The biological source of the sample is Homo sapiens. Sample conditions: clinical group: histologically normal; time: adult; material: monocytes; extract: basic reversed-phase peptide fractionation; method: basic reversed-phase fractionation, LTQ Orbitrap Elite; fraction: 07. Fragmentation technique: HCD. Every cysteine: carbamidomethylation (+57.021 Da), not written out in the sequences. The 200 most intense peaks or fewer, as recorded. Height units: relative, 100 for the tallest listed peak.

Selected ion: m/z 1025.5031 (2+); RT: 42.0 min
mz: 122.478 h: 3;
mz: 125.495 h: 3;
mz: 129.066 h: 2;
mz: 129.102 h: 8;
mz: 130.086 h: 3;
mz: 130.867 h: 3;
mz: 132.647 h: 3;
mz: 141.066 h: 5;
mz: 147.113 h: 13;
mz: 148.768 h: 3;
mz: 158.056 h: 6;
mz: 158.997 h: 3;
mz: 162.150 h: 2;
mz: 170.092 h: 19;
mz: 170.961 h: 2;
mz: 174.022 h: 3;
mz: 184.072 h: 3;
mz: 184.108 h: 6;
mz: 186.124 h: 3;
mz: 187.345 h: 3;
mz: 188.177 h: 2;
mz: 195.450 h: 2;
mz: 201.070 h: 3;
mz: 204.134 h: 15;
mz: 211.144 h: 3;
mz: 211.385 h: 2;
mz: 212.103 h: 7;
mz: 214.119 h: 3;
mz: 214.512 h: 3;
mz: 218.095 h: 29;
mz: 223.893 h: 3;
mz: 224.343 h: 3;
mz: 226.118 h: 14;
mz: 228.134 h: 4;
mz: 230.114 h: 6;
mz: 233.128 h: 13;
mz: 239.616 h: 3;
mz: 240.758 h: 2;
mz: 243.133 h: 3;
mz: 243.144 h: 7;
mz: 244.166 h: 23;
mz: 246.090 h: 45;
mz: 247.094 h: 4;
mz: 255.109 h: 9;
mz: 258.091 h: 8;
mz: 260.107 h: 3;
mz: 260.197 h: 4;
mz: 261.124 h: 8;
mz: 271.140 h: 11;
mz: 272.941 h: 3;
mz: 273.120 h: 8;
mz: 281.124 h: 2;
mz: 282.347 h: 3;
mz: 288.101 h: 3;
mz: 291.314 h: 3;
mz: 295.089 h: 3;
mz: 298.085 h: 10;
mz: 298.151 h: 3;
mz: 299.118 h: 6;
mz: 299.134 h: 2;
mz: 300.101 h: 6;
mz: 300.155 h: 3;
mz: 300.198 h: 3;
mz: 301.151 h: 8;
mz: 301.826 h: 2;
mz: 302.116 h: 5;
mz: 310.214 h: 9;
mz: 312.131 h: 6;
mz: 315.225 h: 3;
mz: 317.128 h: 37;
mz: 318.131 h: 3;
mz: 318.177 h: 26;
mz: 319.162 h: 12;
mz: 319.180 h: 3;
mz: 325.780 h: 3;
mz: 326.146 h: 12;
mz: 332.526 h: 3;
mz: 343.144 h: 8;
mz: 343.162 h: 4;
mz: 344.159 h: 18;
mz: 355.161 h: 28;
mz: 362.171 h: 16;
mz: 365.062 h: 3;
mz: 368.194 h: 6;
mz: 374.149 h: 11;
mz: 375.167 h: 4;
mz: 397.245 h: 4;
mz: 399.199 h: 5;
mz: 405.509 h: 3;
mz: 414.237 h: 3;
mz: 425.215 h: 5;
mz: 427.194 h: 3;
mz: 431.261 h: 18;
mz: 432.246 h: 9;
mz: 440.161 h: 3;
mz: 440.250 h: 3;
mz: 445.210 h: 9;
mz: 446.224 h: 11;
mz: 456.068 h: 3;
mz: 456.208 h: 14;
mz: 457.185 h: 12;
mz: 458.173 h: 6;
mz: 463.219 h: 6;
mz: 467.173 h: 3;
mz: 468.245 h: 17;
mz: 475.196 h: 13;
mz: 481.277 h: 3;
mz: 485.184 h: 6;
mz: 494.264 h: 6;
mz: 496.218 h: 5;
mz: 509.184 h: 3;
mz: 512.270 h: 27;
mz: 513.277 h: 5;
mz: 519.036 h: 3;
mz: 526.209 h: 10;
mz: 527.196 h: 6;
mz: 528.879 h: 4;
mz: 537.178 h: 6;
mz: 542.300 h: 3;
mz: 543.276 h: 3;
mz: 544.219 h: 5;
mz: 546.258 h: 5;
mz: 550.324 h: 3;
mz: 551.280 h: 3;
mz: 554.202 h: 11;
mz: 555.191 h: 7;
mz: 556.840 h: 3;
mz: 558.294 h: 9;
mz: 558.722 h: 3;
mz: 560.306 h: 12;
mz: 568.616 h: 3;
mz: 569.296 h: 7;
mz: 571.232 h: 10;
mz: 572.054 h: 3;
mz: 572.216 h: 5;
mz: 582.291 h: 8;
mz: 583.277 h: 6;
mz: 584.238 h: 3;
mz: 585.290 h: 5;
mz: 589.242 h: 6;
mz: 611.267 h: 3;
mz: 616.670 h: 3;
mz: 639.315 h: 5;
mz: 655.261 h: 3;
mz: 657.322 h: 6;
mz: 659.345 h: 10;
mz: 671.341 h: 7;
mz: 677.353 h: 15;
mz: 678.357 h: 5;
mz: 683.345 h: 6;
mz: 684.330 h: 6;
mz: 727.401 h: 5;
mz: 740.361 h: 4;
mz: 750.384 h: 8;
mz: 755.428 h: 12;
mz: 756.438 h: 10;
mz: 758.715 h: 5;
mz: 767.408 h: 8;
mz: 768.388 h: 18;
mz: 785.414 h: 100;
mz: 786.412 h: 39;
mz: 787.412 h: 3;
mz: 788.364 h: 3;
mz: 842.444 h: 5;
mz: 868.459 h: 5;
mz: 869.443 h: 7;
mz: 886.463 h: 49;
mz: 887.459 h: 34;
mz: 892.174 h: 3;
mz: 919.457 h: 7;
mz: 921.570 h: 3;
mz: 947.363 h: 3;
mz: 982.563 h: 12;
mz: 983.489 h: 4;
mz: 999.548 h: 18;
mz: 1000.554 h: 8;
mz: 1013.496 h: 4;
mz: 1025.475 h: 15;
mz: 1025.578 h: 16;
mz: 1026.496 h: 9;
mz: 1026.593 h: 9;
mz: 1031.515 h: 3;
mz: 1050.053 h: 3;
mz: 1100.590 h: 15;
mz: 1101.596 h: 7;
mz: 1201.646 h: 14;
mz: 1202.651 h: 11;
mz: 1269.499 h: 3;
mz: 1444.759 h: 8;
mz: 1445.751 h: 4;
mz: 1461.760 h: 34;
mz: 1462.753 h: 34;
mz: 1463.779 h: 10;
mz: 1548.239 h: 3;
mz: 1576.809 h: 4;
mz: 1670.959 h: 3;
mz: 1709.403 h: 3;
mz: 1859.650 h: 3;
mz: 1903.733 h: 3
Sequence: NMAGTNPYTTITPQEINGK
Est. probability: 99%
Close rivals: n/a
Modifications: none
Monoisotopic mass: 2048.9837 Da
Explained intensity: 57%
Bonds covered: 15 of 18
Order taken from the database: N1-M2, P7-Y8, P13-Q14
What each peak is: 785.414 (y7) | 886.463 (y8) | 246.090 (b2) | 786.412 (y7 13C) | 317.128 (b3) | 1461.760 (y13) | 1462.753 (y13 13C) | 887.459 (y8 13C) | 218.095 (a2) | 355.161 (PQE internal) | 318.177 (y3) | 344.159 (AGTN internal) | 999.548 (y9) | 431.261 (y4) | 768.388 (y7-NH3) | 468.245 (PQEI internal) | 362.171 (PYT internal) | 1100.590 (y10) | 677.353 (PYTTIT internal) | 204.134 (y2) | 456.208 (TPQE internal) | 1201.646 (y11) | 226.118 (PQ internal) | 233.128 (PY-CO internal) | 147.113 (y1) | 475.196 (b5) | 457.185 (b5-H2O) | 560.306 (y5) | 374.149 (b4) | 1202.651 (y11 13C) | 571.232 (b6-H2O) | 255.109 (GTN-H2O internal) | 582.291 (PQEIN internal) | 301.151 (y3-NH3) | 767.408 (y7-H2O) | 261.124 (PY internal) | 273.120 (GTN internal) | 129.102 (y1-H2O) | 1000.554 (y9 13C) | 212.103 (NP internal) | 869.443 (y8-NH3) | 671.341 (y6-NH3) | 1101.596 (y10 13C) | 589.242 (b6) | 463.219 (PYTT internal) | 230.114 (AGT internal) | 458.173 (b5-NH3) | 300.101 (b3-NH3) | 184.108 (NP-CO internal) | 299.118 (b3-H2O) | 868.459 (y8-H2O) | 572.216 (b6-NH3) | 678.357 (PYTTIT internal 13C) | 375.167 (NPY internal) | 247.094 (b2 13C) | 228.134 (IN internal) | 787.412 (y7 13C2) | 186.124 (y2-H2O) | 319.180 (y3 13C) | 440.250 (ITPQ internal) | 260.107 (MAG internal) | 318.131 (b3 13C) | 414.237 (y4-NH3) | 543.276 (y5-NH3) | 130.086 (y1-NH3) | 243.133 (EI internal) | 129.066 (AG internal)